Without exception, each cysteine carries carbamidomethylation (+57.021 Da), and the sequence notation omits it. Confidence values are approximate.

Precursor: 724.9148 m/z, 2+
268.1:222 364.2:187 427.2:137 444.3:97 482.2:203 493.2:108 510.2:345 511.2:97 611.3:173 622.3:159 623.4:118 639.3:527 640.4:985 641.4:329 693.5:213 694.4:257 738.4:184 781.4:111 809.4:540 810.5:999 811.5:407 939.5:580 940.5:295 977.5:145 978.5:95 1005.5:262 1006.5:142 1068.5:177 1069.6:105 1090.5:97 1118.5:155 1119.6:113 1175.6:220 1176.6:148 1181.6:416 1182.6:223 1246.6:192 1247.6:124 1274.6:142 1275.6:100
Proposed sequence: [Gln->pyro-Glu]-QRLEEVAPVLGVR - 0.99
Modifications: cyclisation to pyroglutamate on the N-terminus | Molecular formula: C64H109N19O19 | Precursor mass error: +0.2 ppm | Explained intensity: 95% | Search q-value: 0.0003 | Taxon: Trypanosoma cruzi | Residues whose order the peaks leave open: Q1-R2, P8-V9
Fragment assignments: 444.3 -> y4, 640.4 -> y6, 810.5 -> y8, 939.5 -> y9, 1068.5 -> y10, 1181.6 -> y11, 268.1 -> b2, 510.2 -> b4, 639.3 -> b5, 738.4 -> b6, 809.4 -> b7, 1005.5 -> b9, 1118.5 -> b10, 1175.6 -> b11, 1274.6 -> b12, 427.2 -> y4-NH3, 694.4 -> y7-NH3, 364.2 -> b3-NH3, 493.2 -> b4-NH3, 622.3 -> b5-NH3, 482.2 -> a4, 611.3 -> a5, 781.4 -> a7, 977.5 -> a9, 1090.5 -> a10, 1246.6 -> a12, 511.2 -> b4 isotope, 641.4 -> y6 isotope, 811.5 -> y8 isotope, 940.5 -> y9 isotope, 1006.5 -> b9 isotope, 1069.6 -> y10 isotope, 1119.6 -> b10 isotope, 1176.6 -> b11 isotope, 1182.6 -> y11 isotope, 1275.6 -> b12 isotope

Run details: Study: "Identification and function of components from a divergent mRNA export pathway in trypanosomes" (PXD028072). Taxon: Trypanosoma cruzi Dm28c. The study looks for protein interactors of the mRNA export factors TcSub2 and TceIF4AIII in Trypanosoma cruzi, to find new parts of the trypanosome mRNA maturation and export machinery. Each bait purification is paired with a wild-type control purification. Proteolytic enzyme: trypsin. The peptides were measured on LTQ Orbitrap XL ETD. Fragments were measured at unit resolution, so match them within 0.5 m/z.